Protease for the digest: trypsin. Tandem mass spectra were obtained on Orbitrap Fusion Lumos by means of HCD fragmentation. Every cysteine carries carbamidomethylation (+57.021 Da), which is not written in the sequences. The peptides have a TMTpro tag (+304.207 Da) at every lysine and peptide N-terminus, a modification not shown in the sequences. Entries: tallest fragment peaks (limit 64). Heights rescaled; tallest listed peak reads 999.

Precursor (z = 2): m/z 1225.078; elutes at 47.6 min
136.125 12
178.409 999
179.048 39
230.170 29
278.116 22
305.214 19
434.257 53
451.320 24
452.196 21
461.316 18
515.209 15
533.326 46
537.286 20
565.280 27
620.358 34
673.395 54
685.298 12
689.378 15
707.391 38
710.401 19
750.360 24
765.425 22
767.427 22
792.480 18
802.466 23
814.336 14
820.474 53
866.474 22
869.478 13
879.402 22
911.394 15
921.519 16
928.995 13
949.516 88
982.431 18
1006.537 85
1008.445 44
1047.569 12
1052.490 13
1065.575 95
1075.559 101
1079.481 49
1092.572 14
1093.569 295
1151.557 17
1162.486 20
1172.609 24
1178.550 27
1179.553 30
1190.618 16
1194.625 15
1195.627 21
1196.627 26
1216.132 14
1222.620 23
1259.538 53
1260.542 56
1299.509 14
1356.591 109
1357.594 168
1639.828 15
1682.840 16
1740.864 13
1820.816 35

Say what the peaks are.
179.048 y1+ +C
278.116 y2+ +V
1162.486 y10+
1259.538 y11+ +P
1356.591 y12+ +P
434.257 b1+ +E
533.326 b2+ +V
620.358 b3+ +S
707.391 b4+ +S
820.474 b5+ +L
949.516 b6+ +E
1006.537 b7+ +G
1093.569 b8+ +S
1190.618 b9+ +P
689.378 b4-H2O+
802.466 b5-H2O+
1075.559 b8-H2O+
1172.609 b9-H2O+
1639.828 b13-H2O+
792.480 a5+
921.519 a6+
1065.575 a8+
452.196 internal-PPPC
565.280 internal-PPPCL
685.298 internal-PCLGQE
305.214 intact tag
1260.542 y11+ iso1
1357.594 y12+ iso1

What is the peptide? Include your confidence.
EVSSLEGSPPPCLGQEEAVC [near certain]

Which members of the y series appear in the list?
y1, y2, y10, y11 and y12.

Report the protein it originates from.
A-kinase anchor protein 12 (AKAP12, Q02952), residues 1388 to 1407.